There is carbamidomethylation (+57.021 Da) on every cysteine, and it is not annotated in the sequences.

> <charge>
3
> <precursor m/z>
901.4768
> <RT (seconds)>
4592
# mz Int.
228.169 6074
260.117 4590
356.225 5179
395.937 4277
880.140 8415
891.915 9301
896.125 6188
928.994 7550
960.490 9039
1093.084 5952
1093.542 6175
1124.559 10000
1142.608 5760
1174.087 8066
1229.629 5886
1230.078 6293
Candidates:
1. VKQVNDVSDSQVM(ox)VTDDRVIIAVR: 60%
2. anything else: 40%
Fragment ions: 960.490 is y17++ | 1124.559 is y20++ | 1174.087 is y21++ | 228.169 is b2 | 356.225 is b3 | 880.140 is precursor-CH4SO+++

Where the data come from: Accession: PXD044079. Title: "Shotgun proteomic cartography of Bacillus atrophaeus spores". Taxon: Bacillus atrophaeus ATCC 9372. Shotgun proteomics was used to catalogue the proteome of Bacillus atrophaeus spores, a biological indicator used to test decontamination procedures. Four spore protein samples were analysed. Conditions of this sample: strain: ATCC 9372; material: spores; extract: SDS-PAGE single band, trypsin digest. Protein cleavage by trypsin. The data come from Q Exactive HF.